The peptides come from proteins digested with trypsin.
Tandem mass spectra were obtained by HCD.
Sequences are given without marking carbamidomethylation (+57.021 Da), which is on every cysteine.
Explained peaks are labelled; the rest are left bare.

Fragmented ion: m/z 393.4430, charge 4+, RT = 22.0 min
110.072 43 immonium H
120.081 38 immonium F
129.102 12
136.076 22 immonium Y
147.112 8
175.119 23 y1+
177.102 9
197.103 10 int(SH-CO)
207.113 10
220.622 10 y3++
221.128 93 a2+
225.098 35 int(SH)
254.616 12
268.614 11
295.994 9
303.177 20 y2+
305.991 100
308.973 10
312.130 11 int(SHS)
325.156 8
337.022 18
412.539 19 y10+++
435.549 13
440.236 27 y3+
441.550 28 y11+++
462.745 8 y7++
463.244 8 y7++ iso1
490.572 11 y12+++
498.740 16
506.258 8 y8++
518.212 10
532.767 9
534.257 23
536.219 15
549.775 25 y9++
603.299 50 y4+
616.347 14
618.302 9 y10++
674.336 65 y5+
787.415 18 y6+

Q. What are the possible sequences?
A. TFSHSSHLAYHQR, 99%